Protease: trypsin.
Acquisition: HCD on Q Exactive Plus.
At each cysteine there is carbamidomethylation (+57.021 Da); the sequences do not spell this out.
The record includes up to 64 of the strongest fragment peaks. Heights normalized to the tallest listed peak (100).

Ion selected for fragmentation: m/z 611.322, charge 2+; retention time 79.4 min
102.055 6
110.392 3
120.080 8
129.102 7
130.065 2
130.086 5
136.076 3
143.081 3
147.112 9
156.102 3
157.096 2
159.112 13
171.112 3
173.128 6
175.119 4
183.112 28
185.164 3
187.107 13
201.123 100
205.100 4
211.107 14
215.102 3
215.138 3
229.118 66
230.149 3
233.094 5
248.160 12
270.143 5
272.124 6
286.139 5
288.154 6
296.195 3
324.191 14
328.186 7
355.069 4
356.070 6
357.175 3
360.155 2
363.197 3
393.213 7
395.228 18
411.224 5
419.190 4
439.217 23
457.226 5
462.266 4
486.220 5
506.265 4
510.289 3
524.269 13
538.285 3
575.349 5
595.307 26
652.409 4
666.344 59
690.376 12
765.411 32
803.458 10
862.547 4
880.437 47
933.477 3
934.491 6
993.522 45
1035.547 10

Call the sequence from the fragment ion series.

Precursor m/z 611.322 at 2+ works out to 1220.629 Da neutral mass.

Series: y; read from: C-terminus; start: water plus a proton (19.018):
y1 147.112: +128.094 = K
y2 248.160: +101.048 = T
y3 395.228: +147.068 = F
y4 524.269: +129.041 = E
y5 595.307: +71.038 = A
y6 666.344: +71.037 = A
y7 765.411: +99.067 = V
y8 880.437: +115.026 = D
y9 993.522: +113.085 = L/I
Whole peptide (MH+) minus the last y ion: 228.11 = possibly D + L/I, or E + V

b ladder, starting at 1.007 for a proton, read from the N-terminus:
b2 229.118: +228.111 = possibly D + L/I, or E + V, or M + P
b4 457.226: +228.108 = possibly D + L/I, or E + V, or M + P

Putting the steps together: {228.111}LDVAAEFTK. This is not a full sequence. L is written for L/I.

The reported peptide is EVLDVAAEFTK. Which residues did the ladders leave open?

Gap 228.111 -> EV (228.111)
Calculated mass 1220.629 Da; observed 1220.629 Da.

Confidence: 0.99
Fragment assignments: 102.055 -> a1, 120.080 -> imm. F, 129.102 -> y1-H2O, 130.086 -> y1-NH3, 143.081 -> int(AA), 147.112 -> y1, 171.112 -> int(VA), 187.107 -> int(DV-CO), 201.123 -> a2, 211.107 -> b2-H2O, 215.102 -> int(DV), 229.118 -> b2, 230.149 -> y2-H2O, 248.160 -> y2, 272.124 -> int(AAE), 286.139 -> int(DVA), 324.191 -> b3-H2O, 328.186 -> int(VLD), 357.175 -> int(DVAA), 395.228 -> y3, 419.190 -> int(AAEF), 439.217 -> b4-H2O, 457.226 -> b4, 506.265 -> y4-H2O, 524.269 -> y4, 538.285 -> b5-H2O, 595.307 -> y5, 666.344 -> y6, 765.411 -> y7, 880.437 -> y8, 993.522 -> y9